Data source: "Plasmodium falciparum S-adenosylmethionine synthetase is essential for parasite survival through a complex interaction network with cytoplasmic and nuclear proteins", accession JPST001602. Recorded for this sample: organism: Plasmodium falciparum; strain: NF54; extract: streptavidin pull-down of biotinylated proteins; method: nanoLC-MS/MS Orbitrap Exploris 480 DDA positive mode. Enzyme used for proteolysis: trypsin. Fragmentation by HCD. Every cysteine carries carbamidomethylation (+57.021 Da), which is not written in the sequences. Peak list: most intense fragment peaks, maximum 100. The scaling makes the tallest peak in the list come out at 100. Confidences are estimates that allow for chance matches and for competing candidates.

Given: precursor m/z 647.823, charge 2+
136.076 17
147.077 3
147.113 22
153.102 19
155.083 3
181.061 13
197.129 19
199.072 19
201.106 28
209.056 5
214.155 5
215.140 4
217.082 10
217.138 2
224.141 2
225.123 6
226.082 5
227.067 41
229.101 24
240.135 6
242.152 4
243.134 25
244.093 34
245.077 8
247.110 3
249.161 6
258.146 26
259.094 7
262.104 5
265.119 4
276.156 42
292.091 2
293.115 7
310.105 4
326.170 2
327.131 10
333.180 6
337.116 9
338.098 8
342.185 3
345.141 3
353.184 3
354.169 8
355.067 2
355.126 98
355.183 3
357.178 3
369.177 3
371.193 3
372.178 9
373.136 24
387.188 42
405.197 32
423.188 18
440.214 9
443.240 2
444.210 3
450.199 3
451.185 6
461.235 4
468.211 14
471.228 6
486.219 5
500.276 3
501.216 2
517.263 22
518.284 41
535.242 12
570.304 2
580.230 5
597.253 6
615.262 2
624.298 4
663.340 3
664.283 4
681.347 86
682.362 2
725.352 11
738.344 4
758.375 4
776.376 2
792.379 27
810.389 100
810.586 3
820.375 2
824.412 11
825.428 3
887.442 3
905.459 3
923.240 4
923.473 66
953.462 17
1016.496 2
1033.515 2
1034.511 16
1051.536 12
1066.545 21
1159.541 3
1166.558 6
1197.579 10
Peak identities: 147.113 (y1 +K), 276.156 (y2 +E), 333.180 (y3 +G), 461.235 (y4 +Q), 624.298 (y5 +Y), 725.352 (y6 +T), 824.412 (y7 +V), 953.462 (y8 +E), 1066.545 (y9 +I), 1197.579 (y10 +M), 229.101 (b2 +PM), 342.185 (b3 +I), 471.228 (b4 +E), 570.304 (b5 +V), 258.146 (y2-H2O), 444.210 (y4-NH3), 354.169 (y6-H2O 2+), 201.106 (a2), 450.199 (internal TYQG), 136.076 (imm(Y))
Possible sequences: {"PMIEVTYQGEK": 0.99}
PTMs: none; Chemical formula: C57H91N13O19S; Cleavages seen: 10 of 10; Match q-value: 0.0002; Neutral mass: 1293.631 Da